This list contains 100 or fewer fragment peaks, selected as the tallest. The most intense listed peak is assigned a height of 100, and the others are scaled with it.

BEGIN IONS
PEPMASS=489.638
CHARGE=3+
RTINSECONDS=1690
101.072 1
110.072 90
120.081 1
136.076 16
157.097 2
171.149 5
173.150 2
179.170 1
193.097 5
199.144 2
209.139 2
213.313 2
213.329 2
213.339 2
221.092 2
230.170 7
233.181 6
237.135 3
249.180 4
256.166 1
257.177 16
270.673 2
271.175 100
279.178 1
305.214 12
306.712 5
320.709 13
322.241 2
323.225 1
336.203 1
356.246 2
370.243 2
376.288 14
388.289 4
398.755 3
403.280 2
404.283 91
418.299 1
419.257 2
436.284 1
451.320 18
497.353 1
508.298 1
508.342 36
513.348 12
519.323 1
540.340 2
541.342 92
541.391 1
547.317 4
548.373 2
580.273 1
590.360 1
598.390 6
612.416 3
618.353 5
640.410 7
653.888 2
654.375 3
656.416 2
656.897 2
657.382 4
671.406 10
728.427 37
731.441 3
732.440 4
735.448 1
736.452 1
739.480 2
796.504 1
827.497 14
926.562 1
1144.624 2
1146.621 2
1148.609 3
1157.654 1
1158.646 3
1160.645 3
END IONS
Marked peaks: {"110.072": "imm. H", "136.076": "imm. Y", "157.097": "VG internal", "171.149": "VV-CO internal", "193.097": "GY-CO internal", "199.144": "VV internal", "209.139": "HV-CO internal", "221.092": "GY internal", "237.135": "HV internal", "256.166": "VVG internal", "271.175": "b(2)^2", "305.214": "tag ion", "320.709": "b(3)^2", "336.203": "y(3)^2", "370.243": "b(4)^2", "376.288": "a(1)", "398.755": "b(5)^2", "404.283": "b(1)", "451.320": "y(1)", "508.342": "y(2)", "513.348": "a(2)", "541.342": "b(2)", "612.416": "a(3)", "640.410": "b(3)", "654.375": "y(3)-NH3", "671.406": "y(3)", "728.427": "y(4)", "739.480": "b(4)", "796.504": "b(5)", "827.497": "y(5)", "926.562": "y(6)"}
Interpretation: (tmtpro)-VHVVGYGK(tmtpro) 0.99
Theoretical neutral mass: 1465.8902 Da | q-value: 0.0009 | Protein: Nardilysin (NRDC, O43847) | Species: Homo sapiens | Measured neutral mass: 1465.892 Da | Stretches of unproven order: none

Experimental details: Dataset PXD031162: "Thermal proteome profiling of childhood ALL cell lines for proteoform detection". The biological source of the sample is Homo sapiens. Cells heated 3 min at 8 temperatures (41–63 °C), freeze-thaw lysis, soluble fraction digested with Lys-C/trypsin, TMTpro 16-plex labeled (two cell lines per set), HiRIEF fractionation (pI 3-10), nanoLC C18 on Q Exactive HF, DDA top5 HCD. Experimental condition: material: cells; health: childhood B cell precursor acute lymphoblastic leukemia; extract: soluble protein after heat treatment; fraction: 57. The protease used was trypsin. Fragmentation by HCD; spectra measured on Q Exactive HF.